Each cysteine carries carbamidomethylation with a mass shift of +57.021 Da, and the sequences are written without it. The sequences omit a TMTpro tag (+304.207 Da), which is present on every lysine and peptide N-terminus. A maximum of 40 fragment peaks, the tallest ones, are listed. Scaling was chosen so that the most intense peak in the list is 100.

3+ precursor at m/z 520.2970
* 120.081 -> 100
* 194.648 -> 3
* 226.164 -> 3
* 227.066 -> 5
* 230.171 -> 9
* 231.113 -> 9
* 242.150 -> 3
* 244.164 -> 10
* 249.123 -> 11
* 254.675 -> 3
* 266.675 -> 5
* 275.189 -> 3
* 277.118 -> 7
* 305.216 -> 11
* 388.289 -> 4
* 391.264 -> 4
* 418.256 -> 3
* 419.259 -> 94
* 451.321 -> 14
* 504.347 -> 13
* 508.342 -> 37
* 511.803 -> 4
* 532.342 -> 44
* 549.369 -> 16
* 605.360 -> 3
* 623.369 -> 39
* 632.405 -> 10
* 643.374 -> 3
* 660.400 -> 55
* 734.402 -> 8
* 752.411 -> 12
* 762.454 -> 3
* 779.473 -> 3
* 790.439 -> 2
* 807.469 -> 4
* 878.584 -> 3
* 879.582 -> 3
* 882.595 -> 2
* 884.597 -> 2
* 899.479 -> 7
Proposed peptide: NLQFEDGK
Confidence: 99%
Could also be: none in contention
Molecular formula: C57[13C]14H113N13[15N]4O21 | Theoretical neutral mass: 1557.8648 Da | Mass error: +2.8 ppm | Matched intensity: 85% | Cleavages seen: 7 of 7 | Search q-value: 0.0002 | Source protein: Mitochondrial 10-formyltetrahydrofolate dehydrogenase (ALDH1L2, Q3SY69) | Protein's organism: Homo sapiens | Observed mass: 1557.869 Da | Order not shown by the fragments: none
Interpreted peaks:
120.081  immonium F
419.259  b1
660.400  b3
532.342  b2
623.369  y3
508.342  y2
451.321  y1
504.347  a2
752.411  y4
305.216  whole tag
249.123  int(FE-CO)
632.405  a3
734.402  y4-H2O
277.118  int(FE)
899.479  y5
391.264  a1
807.469  b4
605.360  y3-H2O
254.675  y2^2
779.473  a4
226.164  y1^2
643.374  b3-NH3
242.150  int(LQ)
790.439  b4-NH3

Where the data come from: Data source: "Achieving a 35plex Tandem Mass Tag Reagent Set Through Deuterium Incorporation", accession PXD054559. Derived from Homo sapiens. Recorded for this sample: material: cells. The digestion used trypsin. Fragmentation technique: HCD.